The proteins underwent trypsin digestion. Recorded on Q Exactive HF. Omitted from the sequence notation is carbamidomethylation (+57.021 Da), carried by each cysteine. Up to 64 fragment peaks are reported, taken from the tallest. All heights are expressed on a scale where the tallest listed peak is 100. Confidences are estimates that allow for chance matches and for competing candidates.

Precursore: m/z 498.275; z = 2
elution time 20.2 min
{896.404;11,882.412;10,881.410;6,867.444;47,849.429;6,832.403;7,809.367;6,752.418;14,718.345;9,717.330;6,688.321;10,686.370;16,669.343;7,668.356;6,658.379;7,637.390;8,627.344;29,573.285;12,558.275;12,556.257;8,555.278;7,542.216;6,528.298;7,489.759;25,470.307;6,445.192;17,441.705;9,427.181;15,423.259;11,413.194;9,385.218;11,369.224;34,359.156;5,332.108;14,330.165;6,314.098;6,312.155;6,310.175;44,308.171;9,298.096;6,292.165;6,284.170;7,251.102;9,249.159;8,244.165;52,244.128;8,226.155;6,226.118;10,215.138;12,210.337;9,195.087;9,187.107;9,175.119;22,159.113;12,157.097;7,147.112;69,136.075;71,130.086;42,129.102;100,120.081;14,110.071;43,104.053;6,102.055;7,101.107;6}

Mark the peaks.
{"147.11": "y1 +K", "310.18": "y2 +Y", "423.26": "y3 +L", "637.39": "y5 +TL", "752.42": "y6 +D", "867.44": "y7 +D", "244.13": "b2 +KD", "359.16": "b3 +D", "573.29": "b5 +TL", "686.37": "b6 +L", "849.43": "b7 +Y", "129.10": "y1-H2O", "130.09": "y1-NH3", "292.17": "y2-H2O", "226.12": "b2-H2O", "555.28": "b5-H2O", "556.26": "b5-NH3", "668.36": "b6-H2O", "669.34": "b6-NH3", "832.40": "b7-NH3", "101.11": "a1", "658.38": "a6", "489.76": "precursor-NH3 2+", "215.14": "internal TL", "312.16": "internal DTL-H2O", "314.10": "internal DDT-H2O", "330.17": "internal DTL", "332.11": "internal DDT", "445.19": "internal DDTL", "136.08": "immonium Y"}

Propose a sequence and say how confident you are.
KDDTLLYK (99%)

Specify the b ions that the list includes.
b2, b3, b5, b6 and b7.